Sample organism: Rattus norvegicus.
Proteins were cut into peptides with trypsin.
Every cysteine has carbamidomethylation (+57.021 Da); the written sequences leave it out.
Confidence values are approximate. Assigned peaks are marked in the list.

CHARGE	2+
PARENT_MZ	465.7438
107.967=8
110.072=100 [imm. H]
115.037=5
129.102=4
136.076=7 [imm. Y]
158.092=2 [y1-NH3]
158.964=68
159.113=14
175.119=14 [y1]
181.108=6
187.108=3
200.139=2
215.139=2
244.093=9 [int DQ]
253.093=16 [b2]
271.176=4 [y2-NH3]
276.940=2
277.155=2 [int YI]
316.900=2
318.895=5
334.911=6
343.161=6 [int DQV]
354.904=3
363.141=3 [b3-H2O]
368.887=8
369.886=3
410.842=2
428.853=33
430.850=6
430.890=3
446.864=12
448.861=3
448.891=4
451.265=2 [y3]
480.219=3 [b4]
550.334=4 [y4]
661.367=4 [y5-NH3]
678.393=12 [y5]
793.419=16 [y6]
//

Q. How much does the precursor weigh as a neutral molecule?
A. Evaluating 2 × (m/z − 1.00728) gives 929.473 Da.

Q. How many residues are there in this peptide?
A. 7 residues.

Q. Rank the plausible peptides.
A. HDQVYIR
Certainty: 99%

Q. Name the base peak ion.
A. m/z 110.072: imm. H, the immonium ion of histidine.

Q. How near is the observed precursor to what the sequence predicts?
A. Theoretical m/z = 465.7432, thus error = +1.2 ppm.